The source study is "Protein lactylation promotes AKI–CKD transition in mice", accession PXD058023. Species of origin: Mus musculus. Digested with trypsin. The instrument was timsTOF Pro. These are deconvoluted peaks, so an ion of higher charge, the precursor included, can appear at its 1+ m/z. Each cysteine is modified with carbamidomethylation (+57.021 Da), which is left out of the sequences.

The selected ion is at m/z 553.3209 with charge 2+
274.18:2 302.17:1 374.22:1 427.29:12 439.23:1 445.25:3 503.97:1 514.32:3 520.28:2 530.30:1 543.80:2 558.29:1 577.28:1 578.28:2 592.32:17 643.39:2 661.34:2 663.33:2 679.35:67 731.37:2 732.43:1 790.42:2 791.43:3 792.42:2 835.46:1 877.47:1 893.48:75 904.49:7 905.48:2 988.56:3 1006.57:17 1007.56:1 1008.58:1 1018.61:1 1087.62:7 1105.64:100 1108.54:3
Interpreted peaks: 374.22 y3 +QAR, 445.25 y4 +A, 592.32 y5 +F, 679.35 y6 +S, 893.48 y7 +K(+86.04), 1006.57 y8 +L, 427.29 b3 +VLK(+86.04), 514.32 b4 +S, 732.43 b6 +FA, 661.34 y6-H2O, 988.56 y8-H2O, 643.39 b5-H2O, 1105.64 prec, 520.28 internal-K(+86.04)SFA
Best candidate: VLK(+86.04)SFAQAR
Reliability: 90%
Formula: C50H84N14O14
Precursor mass error: -1.7 ppm
Backbone bonds with an ion: 6 of 8
Observed mass: 1104.627 Da
Residues whose order the peaks leave open: Q7-R9